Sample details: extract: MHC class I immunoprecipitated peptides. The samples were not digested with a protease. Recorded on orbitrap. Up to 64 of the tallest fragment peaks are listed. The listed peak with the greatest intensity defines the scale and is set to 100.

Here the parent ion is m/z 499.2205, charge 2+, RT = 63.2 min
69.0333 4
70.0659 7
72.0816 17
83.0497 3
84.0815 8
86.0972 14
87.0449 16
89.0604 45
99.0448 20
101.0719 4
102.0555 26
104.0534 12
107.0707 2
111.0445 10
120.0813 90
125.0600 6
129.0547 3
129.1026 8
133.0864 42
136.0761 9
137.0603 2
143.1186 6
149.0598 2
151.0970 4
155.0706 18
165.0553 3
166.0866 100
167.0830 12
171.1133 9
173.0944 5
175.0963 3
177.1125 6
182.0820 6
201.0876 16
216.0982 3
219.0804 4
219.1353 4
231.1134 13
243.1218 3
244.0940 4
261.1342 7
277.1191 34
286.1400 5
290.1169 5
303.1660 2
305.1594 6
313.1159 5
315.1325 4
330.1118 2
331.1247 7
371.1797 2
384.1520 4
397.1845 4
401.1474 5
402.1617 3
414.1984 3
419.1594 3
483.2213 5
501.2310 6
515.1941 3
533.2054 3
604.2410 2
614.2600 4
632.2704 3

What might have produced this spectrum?
VADQSMAEF (99%)

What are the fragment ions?
mz,ion
166.0866,y1
171.1133,b2
286.1400,b3
414.1984,b4
501.2310,b5
632.2704,b6
277.1191,y2-H2O
483.2213,b5-H2O
614.2600,b6-H2O
143.1186,a2
201.0876,int. AE
216.0982,int. QS
219.0804,int. SM
244.0940,int. DQ
290.1169,int. SMA
313.1159,int. DQS-H2O
315.1325,int. ADQ
331.1247,int. DQS
402.1617,int. ADQS
419.1594,int. SMAE
72.0816,imm. V
101.0719,imm. Q
102.0555,imm. E
104.0534,imm. M
120.0813,imm. F

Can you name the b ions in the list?
b2, b3, b4, b5 and b6.

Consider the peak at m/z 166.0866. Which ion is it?
m/z 166.0866 is due to y1, that is, the last residue (F), charge 1+.

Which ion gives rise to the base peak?
m/z 166.0866 is identified as y1, representing the last residue (F), charge 1+.

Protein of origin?
A disintegrin and metalloproteinase with thrombospondin motifs 1 (ADAMTS1, Q9UHI8), residues 265 to 273.